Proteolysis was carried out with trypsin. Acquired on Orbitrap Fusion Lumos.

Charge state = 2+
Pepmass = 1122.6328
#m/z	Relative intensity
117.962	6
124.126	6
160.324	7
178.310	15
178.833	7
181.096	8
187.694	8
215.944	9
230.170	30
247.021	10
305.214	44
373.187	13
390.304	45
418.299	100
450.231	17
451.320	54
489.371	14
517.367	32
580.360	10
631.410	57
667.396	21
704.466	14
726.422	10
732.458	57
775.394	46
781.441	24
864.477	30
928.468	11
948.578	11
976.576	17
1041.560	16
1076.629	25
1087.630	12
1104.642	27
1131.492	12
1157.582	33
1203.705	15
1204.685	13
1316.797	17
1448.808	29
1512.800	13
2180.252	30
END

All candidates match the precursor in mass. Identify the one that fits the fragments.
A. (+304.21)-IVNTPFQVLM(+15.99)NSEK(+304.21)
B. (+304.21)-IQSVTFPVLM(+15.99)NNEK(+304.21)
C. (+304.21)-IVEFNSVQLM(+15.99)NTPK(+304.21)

Answer A: (+304.21)-IVNTPFQVLM(+15.99)NSEK(+304.21).

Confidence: very high
Peaks accounted for:
m/z 418.299: b1
m/z 631.410: b3
m/z 732.458: b4
m/z 451.320: y1
m/z 390.304: a1
m/z 305.214: intact tag
m/z 517.367: b2
m/z 864.477: y5-64
m/z 1448.808: y10-64
m/z 1104.642: b7
m/z 1076.629: y7-64
m/z 781.441: y4
m/z 667.396: y3
m/z 1316.797: b9
m/z 976.576: b6
m/z 1041.560: y6
m/z 1203.705: b8
m/z 489.371: a2
m/z 704.466: a4
m/z 1512.800: y10
m/z 1204.685: y8-64
m/z 373.187: int(PFQ)
m/z 1087.630: b7-17
m/z 928.468: y5
m/z 948.578: a6
m/z 580.360: y2